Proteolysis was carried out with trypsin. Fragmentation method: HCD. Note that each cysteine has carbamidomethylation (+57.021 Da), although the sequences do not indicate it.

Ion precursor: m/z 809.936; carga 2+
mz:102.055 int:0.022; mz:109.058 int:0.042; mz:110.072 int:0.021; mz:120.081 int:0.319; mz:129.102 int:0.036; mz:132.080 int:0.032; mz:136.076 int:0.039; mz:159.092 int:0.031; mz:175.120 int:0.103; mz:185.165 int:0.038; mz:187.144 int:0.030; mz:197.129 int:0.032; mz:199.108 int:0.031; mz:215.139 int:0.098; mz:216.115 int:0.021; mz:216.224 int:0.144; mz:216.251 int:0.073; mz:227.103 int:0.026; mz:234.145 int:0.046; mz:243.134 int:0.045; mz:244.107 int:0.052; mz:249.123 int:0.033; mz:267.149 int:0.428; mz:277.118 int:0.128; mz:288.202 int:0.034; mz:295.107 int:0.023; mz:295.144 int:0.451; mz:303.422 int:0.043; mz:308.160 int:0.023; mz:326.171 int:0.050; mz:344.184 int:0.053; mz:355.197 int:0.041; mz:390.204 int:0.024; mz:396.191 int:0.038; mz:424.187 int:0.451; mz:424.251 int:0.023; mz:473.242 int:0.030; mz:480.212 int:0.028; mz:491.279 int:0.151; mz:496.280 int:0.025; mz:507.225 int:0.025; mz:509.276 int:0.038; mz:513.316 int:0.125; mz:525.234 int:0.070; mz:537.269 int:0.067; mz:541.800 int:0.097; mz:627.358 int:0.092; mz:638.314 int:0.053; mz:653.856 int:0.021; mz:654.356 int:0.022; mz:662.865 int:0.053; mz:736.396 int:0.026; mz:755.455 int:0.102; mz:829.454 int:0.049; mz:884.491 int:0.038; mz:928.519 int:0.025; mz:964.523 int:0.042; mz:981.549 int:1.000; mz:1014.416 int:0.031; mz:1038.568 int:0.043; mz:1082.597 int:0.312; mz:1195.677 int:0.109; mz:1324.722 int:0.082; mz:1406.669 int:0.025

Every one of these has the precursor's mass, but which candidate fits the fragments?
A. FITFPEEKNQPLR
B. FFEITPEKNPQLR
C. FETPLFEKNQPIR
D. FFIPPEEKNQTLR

Answer B: FFEITPEKNPQLR. The counts of b and y ions that match are 8 for A, 18 for B, 8 for C and 7 for D.

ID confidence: 0.99
Assignments: 175.120 y1, 288.202 y2, 513.316 y4, 627.358 y5, 755.455 y6, 884.491 y7, 981.549 y8, 491.279 y8^2+, 1082.597 y9, 541.800 y9^2+, 1195.677 y10, 1324.722 y11, 662.865 y11^2+, 736.396 y12^2+, 295.144 b2, 424.187 b3, 537.269 b4, 638.314 b5, 496.280 y4-NH3, 964.523 y8-NH3, 653.856 y11-H2O^2+, 654.356 y11-NH3^2+, 267.149 a2, 396.191 a3, 509.276 a4, 187.144 int. IT-CO, 197.129 int. IT-H2O, 199.108 int. TP, 215.139 int. IT, 227.103 int. PE, 243.134 int. EI, 249.123 int. FE-CO, 277.118 int. FE, 326.171 int. EIT-H2O, 344.184 int. EIT, 355.197 int. PEK, 390.204 int. FEI, 102.055 E immonium, 120.081 F immonium